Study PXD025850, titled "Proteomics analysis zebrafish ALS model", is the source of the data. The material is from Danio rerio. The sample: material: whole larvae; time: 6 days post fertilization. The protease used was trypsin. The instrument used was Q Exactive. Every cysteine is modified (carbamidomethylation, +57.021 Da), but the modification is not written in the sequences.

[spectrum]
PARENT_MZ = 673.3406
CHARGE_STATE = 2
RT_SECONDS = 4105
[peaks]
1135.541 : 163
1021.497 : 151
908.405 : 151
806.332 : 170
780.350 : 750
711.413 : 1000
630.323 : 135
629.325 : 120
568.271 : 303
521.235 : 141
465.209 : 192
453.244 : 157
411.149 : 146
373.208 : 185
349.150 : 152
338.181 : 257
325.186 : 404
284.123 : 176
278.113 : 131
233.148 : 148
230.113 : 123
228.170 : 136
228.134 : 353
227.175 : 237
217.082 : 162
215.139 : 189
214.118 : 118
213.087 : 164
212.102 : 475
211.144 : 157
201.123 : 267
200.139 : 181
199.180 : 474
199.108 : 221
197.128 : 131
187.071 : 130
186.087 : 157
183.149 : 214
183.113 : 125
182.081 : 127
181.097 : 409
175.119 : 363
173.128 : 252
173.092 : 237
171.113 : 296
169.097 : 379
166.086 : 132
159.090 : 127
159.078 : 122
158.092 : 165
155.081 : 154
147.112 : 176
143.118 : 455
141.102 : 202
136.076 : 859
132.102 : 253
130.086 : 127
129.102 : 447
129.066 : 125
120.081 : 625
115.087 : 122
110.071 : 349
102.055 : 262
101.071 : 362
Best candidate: LPNLQPDTEYR (0.99)
Mass error: -0.5 ppm; Explained intensity: 29%; Bonds covered: 7 of 10; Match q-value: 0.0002; From protein: Fibronectin (fn1b, A2CEW3); Precursor neutral mass: 1344.667 Da; Order not fixed by the main ion series: L1-P2, P6-D7, T8-E9
Fragment matches: y1 (175.119), y2 (338.181), y4 (568.271), y6 (780.350), y7 (908.405), y8 (1021.497), y9 (1135.541), b2 (211.144), b3 (325.186), y1-NH3 (158.092), a2 (183.149), int(PNLQ) (453.244), Imm-Q (101.071), Imm-E (102.055), Imm-Y (136.076)